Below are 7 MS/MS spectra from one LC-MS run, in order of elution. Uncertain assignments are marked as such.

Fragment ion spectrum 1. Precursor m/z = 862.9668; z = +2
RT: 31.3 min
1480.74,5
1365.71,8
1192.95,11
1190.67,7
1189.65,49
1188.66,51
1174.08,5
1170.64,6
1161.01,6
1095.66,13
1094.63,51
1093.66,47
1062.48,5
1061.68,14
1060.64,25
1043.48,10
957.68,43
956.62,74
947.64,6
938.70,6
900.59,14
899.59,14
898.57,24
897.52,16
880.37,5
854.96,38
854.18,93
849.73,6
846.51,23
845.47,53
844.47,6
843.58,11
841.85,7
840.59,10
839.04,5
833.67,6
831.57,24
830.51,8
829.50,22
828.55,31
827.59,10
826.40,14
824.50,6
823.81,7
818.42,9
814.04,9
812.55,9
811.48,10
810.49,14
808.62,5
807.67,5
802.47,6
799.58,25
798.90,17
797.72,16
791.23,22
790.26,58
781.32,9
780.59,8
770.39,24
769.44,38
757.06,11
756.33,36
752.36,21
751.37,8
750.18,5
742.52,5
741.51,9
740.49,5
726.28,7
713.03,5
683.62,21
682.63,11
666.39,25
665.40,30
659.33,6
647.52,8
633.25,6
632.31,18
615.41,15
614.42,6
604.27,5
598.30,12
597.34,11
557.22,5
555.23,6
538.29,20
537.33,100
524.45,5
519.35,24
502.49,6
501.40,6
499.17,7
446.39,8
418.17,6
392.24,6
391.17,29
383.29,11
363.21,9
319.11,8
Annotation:
  383.29 y3+
  519.35 y5-H2O+
  537.33 y5+
  538.29 y5+ isotope
  614.42 b6-H2O+
  615.41 b6-NH3+
  632.31 b6+
  633.25 b6+ isotope
  647.52 y6-H2O+
  665.40 y6+
  682.63 y13++
  741.51 a7+
  751.37 b7-H2O+
  752.36 b7-NH3+
  756.33 y14++
  769.44 b7+
  770.39 b7+ isotope
  790.26 b15++
  810.49 y7-H2O+
  826.40 b8+
  827.59 b8+ isotope
  828.55 y7+
  854.18 precursor-H2O++
  897.52 b9+
  899.59 y8+
  956.62 y9+
  957.68 y9+ isotope
  1043.48 b10-NH3+
  1060.64 b10+
  1061.68 b10+ isotope
  1093.66 y10+
  1170.64 b11-H2O+
  1188.66 b11+
Candidate: LTFGNVHGAYKPGHVK
Est. probability: 99%
Share of listed intensity explained: 53%

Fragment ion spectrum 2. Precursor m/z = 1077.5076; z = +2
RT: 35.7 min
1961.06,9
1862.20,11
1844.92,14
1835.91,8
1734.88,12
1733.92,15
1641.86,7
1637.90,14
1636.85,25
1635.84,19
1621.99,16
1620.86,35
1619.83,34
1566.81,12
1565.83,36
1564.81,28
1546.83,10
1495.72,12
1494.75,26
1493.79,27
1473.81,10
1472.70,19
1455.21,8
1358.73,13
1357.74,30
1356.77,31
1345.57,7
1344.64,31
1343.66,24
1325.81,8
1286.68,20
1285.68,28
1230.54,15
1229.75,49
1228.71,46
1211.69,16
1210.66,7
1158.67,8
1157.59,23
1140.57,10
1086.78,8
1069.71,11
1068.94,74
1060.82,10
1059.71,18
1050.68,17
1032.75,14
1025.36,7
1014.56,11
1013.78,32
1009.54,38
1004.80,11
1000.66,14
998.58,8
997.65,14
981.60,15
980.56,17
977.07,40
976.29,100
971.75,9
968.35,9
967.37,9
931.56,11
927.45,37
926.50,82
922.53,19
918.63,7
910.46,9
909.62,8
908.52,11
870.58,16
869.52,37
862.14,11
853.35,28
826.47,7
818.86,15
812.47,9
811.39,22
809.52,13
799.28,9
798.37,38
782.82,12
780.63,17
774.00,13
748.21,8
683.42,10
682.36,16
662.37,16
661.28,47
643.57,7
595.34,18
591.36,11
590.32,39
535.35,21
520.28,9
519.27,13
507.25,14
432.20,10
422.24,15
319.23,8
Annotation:
  319.23 y3+
  422.24 b4+
  519.27 y5+
  535.35 b5+
  590.32 y6+
  591.36 y6+ isotope
  661.28 y7+
  662.37 y7+ isotope
  682.36 b6+
  798.37 y8+
  799.28 y8+ isotope
  811.39 b7+
  812.47 b7+ isotope
  862.14 b16++
  869.52 y9+
  870.58 y9+ isotope
  908.52 b8-H2O+
  918.63 b17++
  926.50 b8+
  927.45 b8+ isotope
  976.29 b18++
  980.56 y10-NH3+ or y18++
  997.65 y10+
  998.58 y10+ isotope
  1004.80 b19++
  1050.68 y11-H2O+
  1068.94 precursor-H2O++
  1140.57 b10-NH3+
  1157.59 b10+
  1158.67 b10+ isotope
  1210.66 y12-H2O+
  1211.69 y12-NH3+
  1228.71 y12+
  1285.68 b11+
  1286.68 b11+ isotope
  1325.81 y13-H2O+
  1343.66 y13+
  1356.77 b12+
  1357.74 b12+ isotope
  1472.70 y14+
  1473.81 y14+ isotope
  1493.79 b13+
  1494.75 b13+ isotope
  1546.83 b14-H2O+
  1564.81 b14+
  1619.83 y15+
  1620.86 y15+ isotope
  1635.84 b15+
  1835.91 b17+
Candidate: HGVQLFEDC[Carbamidomethyl]AQAHAASIN[Deamidated]GK
Est. probability: 98%
Share of listed intensity explained: 60%

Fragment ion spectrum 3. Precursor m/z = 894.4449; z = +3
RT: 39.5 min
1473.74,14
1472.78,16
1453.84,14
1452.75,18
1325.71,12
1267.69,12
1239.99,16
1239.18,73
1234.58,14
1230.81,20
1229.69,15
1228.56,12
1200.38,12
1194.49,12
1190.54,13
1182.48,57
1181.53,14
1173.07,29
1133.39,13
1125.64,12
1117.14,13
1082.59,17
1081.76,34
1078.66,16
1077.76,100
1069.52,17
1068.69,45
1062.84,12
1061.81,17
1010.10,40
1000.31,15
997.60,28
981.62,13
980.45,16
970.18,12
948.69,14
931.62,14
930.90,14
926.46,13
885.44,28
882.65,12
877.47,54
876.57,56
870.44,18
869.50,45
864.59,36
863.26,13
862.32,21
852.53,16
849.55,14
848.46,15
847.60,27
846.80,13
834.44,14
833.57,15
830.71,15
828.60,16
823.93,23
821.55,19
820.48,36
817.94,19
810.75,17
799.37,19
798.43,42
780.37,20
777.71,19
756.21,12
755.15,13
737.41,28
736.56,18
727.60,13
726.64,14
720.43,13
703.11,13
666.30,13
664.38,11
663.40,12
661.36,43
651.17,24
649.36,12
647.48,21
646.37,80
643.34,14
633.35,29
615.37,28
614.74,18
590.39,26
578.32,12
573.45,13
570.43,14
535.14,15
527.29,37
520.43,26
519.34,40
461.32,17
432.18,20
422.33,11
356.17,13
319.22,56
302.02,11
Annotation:
  319.22 y3+
  432.18 y4+
  519.34 y5+
  527.29 b5+
  590.39 y6+
  614.74 y12++
  646.37 b6-H2O+
  647.48 b6-H2O+ isotope
  661.36 y7+
  798.43 y8+
  799.37 y8+ isotope
  820.48 b8+
  821.55 b8+ isotope
  833.57 b15-H2O++
  869.50 y9+
  870.44 y9+ isotope
  930.90 y17++
  980.45 y18++ or y10-NH3+
  997.60 y10+
  1068.69 y11+
  1069.52 y11+ isotope
  1077.76 y20++
  1081.76 b20++
  1228.56 y12+
  1234.58 y23++
  1239.18 b23++
  1267.69 b24++
  1452.75 b13+
  1453.84 b13+ isotope
  1472.78 y14+
  1473.74 y14+ isotope
Candidate: VIADKHGVQLFEDC[Carbamidomethyl]AQAHAASIN[Deamidated]GK picked at isotope +1
Est. probability: 90%
Share of listed intensity explained: 43%
From protein: Aminotransferase DegT (L860_08845, A0A9X5LTF0)
Protein's organism: Cutibacterium granulosum

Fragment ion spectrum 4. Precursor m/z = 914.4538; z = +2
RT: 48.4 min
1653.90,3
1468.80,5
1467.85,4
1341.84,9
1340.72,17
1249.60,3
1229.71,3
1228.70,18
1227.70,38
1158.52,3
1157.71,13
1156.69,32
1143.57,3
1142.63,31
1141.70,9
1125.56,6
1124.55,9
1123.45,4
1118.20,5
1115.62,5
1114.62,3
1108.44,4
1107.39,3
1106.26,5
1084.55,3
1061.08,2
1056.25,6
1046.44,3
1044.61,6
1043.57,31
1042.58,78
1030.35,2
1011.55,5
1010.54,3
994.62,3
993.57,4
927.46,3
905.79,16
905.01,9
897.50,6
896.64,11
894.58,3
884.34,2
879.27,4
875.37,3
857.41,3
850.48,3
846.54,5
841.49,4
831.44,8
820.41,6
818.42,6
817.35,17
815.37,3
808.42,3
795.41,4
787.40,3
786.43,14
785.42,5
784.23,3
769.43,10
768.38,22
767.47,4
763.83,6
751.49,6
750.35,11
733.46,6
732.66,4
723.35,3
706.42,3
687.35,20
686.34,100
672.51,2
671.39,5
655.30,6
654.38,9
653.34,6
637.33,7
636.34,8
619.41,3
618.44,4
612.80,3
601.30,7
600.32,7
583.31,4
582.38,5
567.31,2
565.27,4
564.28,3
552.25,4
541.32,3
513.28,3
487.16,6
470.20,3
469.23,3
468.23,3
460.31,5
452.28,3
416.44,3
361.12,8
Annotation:
  361.12 y3+
  416.44 b4+
  460.31 y4+
  470.20 b5-NH3+
  582.38 b6-H2O+
  600.32 b6+
  653.34 b7-H2O+
  654.38 b7-NH3+
  686.34 y6+
  687.35 y6+ isotope
  768.38 b8-H2O+
  786.43 b8+
  787.40 b8+ isotope
  817.35 y7+
  818.42 y7+ isotope
  905.79 precursor-H2O++
  927.46 y8-H2O+
  993.57 b10-H2O+
  1011.55 b10+
  1042.58 y9+
  1043.57 y9+ isotope
  1124.55 b11-H2O+
  1142.63 b11+
  1143.57 b11+ isotope
  1340.72 a13+
  1467.85 b14+
  1653.90 b16+
Candidate: STINAIAN[Deamidated]PQMPEVGER
Est. probability: 90%
Share of listed intensity explained: 51%
From protein: Polyribonucleotide nucleotidyltransferase (pnp, U1F923)
Protein's organism: Cutibacterium granulosum

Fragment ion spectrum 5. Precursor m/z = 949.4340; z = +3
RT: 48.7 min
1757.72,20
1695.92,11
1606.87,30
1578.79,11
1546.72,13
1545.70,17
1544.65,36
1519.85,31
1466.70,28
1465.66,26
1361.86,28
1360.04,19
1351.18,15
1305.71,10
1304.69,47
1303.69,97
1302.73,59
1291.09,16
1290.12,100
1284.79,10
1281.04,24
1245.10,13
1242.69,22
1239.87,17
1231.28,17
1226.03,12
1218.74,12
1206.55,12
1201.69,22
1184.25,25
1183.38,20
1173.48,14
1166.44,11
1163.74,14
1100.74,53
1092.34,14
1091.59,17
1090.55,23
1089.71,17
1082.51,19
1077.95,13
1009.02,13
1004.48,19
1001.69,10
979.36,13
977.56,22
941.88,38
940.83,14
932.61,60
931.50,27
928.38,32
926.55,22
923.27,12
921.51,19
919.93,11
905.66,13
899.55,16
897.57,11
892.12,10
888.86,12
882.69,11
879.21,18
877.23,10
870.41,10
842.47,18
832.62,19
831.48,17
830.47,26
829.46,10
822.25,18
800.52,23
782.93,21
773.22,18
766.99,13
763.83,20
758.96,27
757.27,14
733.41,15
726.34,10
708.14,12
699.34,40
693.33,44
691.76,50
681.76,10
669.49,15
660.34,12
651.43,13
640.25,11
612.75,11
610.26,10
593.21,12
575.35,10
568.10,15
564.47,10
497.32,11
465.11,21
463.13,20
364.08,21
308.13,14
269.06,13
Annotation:
  269.06 b2+
  364.08 y3+
  463.13 y4+
  651.43 b5-H2O+
  669.49 b5+
  691.76 b12++
  693.33 y6+
  726.34 b6+
  733.41 y12++
  773.22 b13++
  830.47 y7+
  831.48 y7+ isotope
  879.21 b15++
  892.12 y15++
  926.55 b16-H2O++ or y16-H2O++
  977.56 y8+ or b8+
  1009.02 b17++
  1089.71 y19++
  1090.55 y9+
  1091.59 y9+ isotope
  1302.73 y11+
  1465.66 y12+
  1466.70 y12+ isotope
  1544.65 b13+
  1545.70 b13+ isotope
  1695.92 y14+
Candidate: HMTIWGNHSSTQ[Deamidated]YPDLFHTEVC[Carbamidomethyl]GK
Est. probability: 85%
Other contenders: HMTIWGN[Deamidated]HSSTQYPDLFHTEVC[Carbamidomethyl]GK, probability 10%
Too few site-determining ions to place the modification firmly.
Share of listed intensity explained: 28%

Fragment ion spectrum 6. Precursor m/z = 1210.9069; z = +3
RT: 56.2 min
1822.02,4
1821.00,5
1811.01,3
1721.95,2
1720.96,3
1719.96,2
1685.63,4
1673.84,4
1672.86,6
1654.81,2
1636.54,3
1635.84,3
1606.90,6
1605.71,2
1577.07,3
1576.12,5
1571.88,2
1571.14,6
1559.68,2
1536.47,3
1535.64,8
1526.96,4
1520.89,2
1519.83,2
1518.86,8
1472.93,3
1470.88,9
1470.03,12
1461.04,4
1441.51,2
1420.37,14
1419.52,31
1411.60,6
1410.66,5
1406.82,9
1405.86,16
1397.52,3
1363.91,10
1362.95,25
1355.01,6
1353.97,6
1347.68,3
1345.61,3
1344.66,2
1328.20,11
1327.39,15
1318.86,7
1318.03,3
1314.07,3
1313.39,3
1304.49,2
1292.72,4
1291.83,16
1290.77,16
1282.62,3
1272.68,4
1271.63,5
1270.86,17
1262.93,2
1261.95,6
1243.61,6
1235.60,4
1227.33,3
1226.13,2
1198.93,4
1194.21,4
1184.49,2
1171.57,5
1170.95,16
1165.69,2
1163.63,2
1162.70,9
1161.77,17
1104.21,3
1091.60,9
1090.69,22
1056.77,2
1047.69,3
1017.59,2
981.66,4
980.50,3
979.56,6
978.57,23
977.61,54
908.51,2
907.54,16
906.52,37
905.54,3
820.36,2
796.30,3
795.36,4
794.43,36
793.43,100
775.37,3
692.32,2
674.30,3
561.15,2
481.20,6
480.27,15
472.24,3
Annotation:
  472.24 b4-H2O+
  480.27 y4+
  481.20 y4+ isotope
  692.32 b6+
  793.43 y7+
  794.43 y7+ isotope
  820.36 b8+
  905.54 b17++
  906.52 y8+
  907.54 y8+ isotope
  977.61 y9+
  978.57 y9+ isotope
  1090.69 y10+
  1091.60 y10+ isotope
  1161.77 y11+
  1162.70 y11+ isotope
  1170.95 b22++
  1235.60 b23++
  1243.61 b12+
  1290.77 y12+
  1344.66 b13+
  1405.86 y13+
  1406.82 y13+ isotope
  1419.52 b27++
  1470.03 y28++
  1518.86 y14+
  1519.83 y14+ isotope
  1559.68 b15+
  1635.84 y31++
  1654.81 b16-H2O+
  1672.86 b16+
  1673.84 b16+ isotope
  1720.96 y16+
  1721.95 y16+ isotope
Candidate: TC[Carbamidomethyl]VEAMGATQGHTQSLHTN[Deamidated]SLDEAIALPTDFSAR
Est. probability: 65%
Other contenders: TC[Carbamidomethyl]VEAMGATQGHTQ[Deamidated]SLHTNSLDEAIALPTDFSAR, probability 15%
Too few site-determining ions to place the modification firmly.

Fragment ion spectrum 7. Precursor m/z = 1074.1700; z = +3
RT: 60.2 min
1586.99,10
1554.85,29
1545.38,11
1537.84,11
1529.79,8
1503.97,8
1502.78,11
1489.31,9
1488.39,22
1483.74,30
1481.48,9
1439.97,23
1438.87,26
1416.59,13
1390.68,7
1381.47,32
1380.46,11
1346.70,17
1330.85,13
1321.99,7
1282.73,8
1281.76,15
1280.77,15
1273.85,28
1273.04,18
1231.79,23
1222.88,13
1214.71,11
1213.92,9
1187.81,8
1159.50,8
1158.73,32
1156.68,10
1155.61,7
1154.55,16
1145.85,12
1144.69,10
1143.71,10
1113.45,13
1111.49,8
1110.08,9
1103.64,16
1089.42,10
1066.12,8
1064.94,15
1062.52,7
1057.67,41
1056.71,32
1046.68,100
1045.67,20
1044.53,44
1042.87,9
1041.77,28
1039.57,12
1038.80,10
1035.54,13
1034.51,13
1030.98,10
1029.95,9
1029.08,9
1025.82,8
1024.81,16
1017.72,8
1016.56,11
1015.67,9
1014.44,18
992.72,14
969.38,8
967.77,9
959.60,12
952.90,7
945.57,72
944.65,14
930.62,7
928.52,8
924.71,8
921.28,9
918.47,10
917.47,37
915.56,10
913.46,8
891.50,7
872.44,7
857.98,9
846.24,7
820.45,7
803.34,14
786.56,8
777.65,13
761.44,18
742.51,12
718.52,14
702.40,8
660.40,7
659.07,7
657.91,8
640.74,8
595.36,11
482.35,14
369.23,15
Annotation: none
Candidate: no confident match

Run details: The sample derives from Cutibacterium granulosum DSM 20700. Protease for the digest: trypsin. These are CID spectra acquired on Orbitrap Fusion Lumos. Fragments were measured at unit resolution, so match them within 0.5 m/z.